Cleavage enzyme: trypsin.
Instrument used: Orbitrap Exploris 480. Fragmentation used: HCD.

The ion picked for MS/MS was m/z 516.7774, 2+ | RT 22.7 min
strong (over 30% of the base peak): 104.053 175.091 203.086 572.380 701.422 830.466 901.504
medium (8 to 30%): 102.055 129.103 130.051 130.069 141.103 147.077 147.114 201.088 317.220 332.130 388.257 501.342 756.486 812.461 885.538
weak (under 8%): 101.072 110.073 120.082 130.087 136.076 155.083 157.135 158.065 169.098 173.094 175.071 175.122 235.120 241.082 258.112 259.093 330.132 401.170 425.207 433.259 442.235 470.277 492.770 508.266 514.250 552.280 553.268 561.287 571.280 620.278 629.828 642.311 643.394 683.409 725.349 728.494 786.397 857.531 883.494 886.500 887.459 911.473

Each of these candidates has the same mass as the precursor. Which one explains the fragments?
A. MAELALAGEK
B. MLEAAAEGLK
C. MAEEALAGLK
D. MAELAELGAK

Choice C (MAEEALAGLK). Compare the matched b and y ions: 6 for A, 3 for B, 10 for C and 7 for D.

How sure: 0.99
Interpreted peaks:
102.06,immonium E
104.05,immonium M
129.10,y(1)-H2O
130.09,y(1)-NH3
147.11,y(1)
173.09,AE-CO internal
175.09,a(2)
201.09,AE internal
203.09,b(2)
241.08,EE-H2O internal
259.09,EE internal
317.22,y(3)
330.13,AEE internal
332.13,b(3)
388.26,y(4)
401.17,AEEA internal
501.34,y(5)
508.27,p-NH3++
572.38,y(6)
683.41,y(7)-H2O
701.42,y(7)
812.46,y(8)-H2O
830.47,y(8)
883.49,y(9)-H2O
901.50,y(9)